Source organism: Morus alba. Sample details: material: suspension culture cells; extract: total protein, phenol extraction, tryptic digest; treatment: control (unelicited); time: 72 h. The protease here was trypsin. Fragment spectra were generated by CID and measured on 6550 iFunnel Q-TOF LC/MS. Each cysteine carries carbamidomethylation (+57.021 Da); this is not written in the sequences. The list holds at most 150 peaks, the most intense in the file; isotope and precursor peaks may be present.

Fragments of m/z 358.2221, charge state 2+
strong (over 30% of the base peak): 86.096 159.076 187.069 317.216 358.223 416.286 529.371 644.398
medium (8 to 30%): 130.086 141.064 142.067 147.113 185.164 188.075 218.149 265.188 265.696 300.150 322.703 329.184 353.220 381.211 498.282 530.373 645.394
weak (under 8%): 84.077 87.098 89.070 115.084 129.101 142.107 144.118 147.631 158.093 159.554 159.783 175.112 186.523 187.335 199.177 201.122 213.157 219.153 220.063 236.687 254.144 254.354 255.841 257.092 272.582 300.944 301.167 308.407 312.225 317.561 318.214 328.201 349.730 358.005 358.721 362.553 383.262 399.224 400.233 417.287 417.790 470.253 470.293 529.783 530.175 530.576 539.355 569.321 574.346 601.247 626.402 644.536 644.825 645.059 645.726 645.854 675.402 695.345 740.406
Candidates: {"GELVAVK": "90%"}
PTMs: none | Molecular formula: C32H58N8O10 | Theoretical neutral mass: 714.4276 Da | Error: +2.9 ppm | Bonds covered: 5 of 6 | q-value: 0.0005 | Residues whose order the peaks leave open: G1-E2
Ion assignments:
  529.37 y5
  86.10 Imm-L/I
  187.07 b2
  416.29 y4
  317.22 y3
  159.08 a2
  530.37 y5 iso1
  147.11 y1
  300.15 b3
  130.09 y1-NH3
  188.08 b2 iso1
  185.16 int(LV-CO)
  381.21 b4-H2O
  265.19 y5++
  213.16 int(LV)
  399.22 b4
  417.29 y4 iso1
  470.25 b5
  383.26 int(LVAV)
  569.32 b6
  129.10 y1-H2O
  87.10 Imm-L/I iso1